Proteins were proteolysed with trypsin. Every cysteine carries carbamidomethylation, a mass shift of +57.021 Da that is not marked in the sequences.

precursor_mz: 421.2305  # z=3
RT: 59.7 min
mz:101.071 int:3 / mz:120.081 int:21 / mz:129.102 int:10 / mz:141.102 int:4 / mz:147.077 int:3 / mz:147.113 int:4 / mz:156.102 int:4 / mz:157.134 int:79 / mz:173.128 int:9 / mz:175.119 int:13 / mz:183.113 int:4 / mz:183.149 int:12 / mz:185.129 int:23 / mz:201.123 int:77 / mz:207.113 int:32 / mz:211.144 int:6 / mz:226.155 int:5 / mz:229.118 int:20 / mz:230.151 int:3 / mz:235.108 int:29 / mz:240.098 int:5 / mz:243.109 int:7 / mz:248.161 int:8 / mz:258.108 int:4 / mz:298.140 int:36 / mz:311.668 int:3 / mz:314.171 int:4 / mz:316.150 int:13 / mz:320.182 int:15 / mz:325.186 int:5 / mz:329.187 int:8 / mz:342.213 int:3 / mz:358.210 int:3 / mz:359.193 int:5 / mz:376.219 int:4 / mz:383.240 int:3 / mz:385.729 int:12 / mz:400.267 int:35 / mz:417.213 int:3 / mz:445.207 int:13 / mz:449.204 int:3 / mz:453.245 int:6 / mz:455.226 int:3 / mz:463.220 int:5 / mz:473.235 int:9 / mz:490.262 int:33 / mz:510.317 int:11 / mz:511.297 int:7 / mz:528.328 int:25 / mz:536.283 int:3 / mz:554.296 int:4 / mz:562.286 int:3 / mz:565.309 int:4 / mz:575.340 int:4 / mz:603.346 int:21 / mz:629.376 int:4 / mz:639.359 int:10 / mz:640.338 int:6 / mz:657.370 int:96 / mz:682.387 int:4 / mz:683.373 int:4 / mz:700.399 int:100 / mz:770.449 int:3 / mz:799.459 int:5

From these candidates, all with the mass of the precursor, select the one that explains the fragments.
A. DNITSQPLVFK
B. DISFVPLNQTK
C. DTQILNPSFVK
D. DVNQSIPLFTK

B, that is, DISFVPLNQTK. Count of matched b and y ions: 1 for A, 10 for B, 1 for C and 2 for D.

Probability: 0.99
Peak identities: 700.40 -> y6, 201.12 -> a2, 298.14 -> b3-H2O, 490.26 -> y4, 207.11 -> internal-SF-CO, 235.11 -> internal-SF, 603.35 -> y5, 120.08 -> imm. F, 229.12 -> b2, 445.21 -> b4-H2O, 316.15 -> b3, 183.15 -> internal-PL-CO, 129.10 -> y1-H2O, 473.24 -> y4-NH3, 248.16 -> y2, 243.11 -> internal-NQ, 211.14 -> internal-PL, 453.25 -> internal-PLNQ, 359.19 -> y3-NH3, 325.19 -> internal-PLN, 463.22 -> b4, 683.37 -> y6-NH3, 147.11 -> y1, 682.39 -> y6-H2O, 376.22 -> y3, 554.30 -> internal-PLNQT, 562.29 -> b5, 358.21 -> y3-H2O, 101.07 -> imm. Q, 230.15 -> y2-H2O